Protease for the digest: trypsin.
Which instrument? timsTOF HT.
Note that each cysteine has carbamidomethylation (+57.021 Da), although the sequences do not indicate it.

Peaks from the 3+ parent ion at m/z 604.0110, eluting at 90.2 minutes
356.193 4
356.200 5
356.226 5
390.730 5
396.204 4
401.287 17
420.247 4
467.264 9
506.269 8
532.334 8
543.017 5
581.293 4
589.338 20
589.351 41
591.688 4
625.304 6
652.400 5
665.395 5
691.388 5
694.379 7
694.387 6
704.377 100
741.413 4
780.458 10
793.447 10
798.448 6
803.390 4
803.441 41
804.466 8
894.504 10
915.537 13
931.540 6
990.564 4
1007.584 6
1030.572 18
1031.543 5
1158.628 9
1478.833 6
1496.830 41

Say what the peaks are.
- 401.287: y3 +ILR
- 532.334: y4 +M
- 589.351: y5 +G
- 704.377: y6 +D
- 803.441: y7 +V
- 1030.572: y10 +GGL
- 1158.628: y11 +Q
- 1496.830: y14 +PQL
- 798.448: y15^2 +V
- 652.400: b6
- 780.458: b7 +Q
- 894.504: b9 +GG
- 1007.584: b10 +L
- 691.388: y13-H2O^2
- 1478.833: y14-H2O
- 990.564: b10-NH3
- 356.193: internal LQGG
- 467.264: internal PQLQ

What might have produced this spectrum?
{"TLVPQLQGGLVDGMILR": "99%"}

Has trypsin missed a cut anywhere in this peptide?
The peptide contains none.

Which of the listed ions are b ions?
b6, b7, b9 and b10.

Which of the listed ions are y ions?
y3, y4, y5, y6, y7, y10, y11, y14 and y15.